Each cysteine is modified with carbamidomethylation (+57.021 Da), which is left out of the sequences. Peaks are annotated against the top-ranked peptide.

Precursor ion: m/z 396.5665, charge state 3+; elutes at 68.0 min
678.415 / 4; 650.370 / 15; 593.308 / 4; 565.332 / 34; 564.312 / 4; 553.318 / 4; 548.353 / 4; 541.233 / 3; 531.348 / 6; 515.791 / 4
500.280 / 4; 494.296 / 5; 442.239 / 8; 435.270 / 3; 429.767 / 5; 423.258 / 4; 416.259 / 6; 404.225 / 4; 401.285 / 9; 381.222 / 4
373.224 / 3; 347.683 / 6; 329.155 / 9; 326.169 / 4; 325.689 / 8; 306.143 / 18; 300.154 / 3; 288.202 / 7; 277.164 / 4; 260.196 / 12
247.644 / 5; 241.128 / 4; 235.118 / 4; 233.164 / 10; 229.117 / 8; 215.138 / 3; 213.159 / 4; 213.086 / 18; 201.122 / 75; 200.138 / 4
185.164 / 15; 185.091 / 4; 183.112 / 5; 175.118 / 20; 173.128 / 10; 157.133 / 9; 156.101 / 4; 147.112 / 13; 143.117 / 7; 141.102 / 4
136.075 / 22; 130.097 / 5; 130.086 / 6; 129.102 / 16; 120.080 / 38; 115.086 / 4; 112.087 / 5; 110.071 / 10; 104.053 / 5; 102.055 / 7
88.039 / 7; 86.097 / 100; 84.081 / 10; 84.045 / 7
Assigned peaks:
y1+ +R 175.118
y2+ +L 288.202
y4+ +AG 416.259
y5+ +H 553.318
y5++ 277.164
y6+ +P 650.370
y6++ 325.689
b2+ +VL 213.159
a2+ 185.164
internal LPD 326.169
Imm-L/I 86.097
Imm-D 88.039
Imm-H 110.071
Imm-R-NH3 112.087
First choice: VLPDLPHAGLR (0.99)
Mods: none
Molecular formula: C54H90N16O14
Backbone bonds with an ion: 6 of 10
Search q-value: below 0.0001
Protein: Tight junction protein 3 (tjp3, A0A671U5G7)
Position in protein: 471-481
Species: Sparus aurata
Likely interfering peptide: DIAAYIK (2+, m/z 397.23): y1+ 147.112, b2+ 229.117, y2+ 260.196, b3+ 300.154, y3+ 423.258, y4+ 494.296, y5+ 565.332, y6+ 678.415

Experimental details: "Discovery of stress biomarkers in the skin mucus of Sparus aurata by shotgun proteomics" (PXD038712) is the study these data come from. The sample is from Sparus aurata. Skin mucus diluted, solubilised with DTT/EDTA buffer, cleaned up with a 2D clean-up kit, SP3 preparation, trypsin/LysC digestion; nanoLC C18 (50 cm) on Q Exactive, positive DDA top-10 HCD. Sample details: material: skin mucus; treatment: hypoxia. Enzymatic digestion was performed using trypsin. Run on Q Exactive.